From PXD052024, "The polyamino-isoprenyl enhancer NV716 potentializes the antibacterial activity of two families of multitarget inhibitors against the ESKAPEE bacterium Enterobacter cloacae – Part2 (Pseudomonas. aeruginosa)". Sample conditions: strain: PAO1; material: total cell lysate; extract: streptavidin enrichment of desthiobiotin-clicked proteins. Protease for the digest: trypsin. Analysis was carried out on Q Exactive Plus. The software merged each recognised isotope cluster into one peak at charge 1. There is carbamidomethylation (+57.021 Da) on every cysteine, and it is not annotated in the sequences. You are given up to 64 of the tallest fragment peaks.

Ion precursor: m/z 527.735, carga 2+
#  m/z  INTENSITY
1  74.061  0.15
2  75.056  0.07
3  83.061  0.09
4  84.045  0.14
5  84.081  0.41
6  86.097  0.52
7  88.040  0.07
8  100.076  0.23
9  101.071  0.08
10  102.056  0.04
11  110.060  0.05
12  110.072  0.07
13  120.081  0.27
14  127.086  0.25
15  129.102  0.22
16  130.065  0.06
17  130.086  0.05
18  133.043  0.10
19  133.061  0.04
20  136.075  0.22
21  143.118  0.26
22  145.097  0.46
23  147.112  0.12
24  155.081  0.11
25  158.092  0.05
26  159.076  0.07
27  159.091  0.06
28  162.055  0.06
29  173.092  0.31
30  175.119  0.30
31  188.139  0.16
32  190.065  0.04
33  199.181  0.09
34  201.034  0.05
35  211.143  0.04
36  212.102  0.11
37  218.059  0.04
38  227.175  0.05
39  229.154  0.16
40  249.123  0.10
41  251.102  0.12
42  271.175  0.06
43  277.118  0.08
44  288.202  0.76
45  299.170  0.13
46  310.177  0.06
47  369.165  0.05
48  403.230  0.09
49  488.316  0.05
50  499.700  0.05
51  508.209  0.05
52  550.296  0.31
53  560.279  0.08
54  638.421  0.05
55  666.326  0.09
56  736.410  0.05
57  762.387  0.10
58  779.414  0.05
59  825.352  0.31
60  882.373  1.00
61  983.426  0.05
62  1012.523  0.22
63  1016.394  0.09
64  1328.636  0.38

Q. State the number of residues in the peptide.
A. Peptide length = 9 residues.

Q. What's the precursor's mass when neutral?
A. 1053.455 Da = 2 × (m/z − 1.00728).

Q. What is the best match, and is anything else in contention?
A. ATGCDFDLR (confidence 0.99)

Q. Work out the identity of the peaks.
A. 74.061 Imm-T, 86.097 Imm-L/I, 88.040 Imm-D, 120.081 Imm-F, 133.043 Imm-C(cam), 145.097 a2, 155.081 b2-H2O, 158.092 y1-NH3, 159.076 internal TG, 173.092 b2, 175.119 y1, 190.065 internal GC-CO, 212.102 b3-H2O, 218.059 internal GC, 271.175 y2-NH3, 288.202 y2, 403.230 y3, 550.296 y4, 825.352 y6, 882.373 y7, 983.426 y8

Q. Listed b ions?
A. b2.

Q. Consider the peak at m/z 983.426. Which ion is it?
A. The annotation at m/z 983.426 is y8, which stands for the last 8 residues (TGCDFDLR), charge 1+.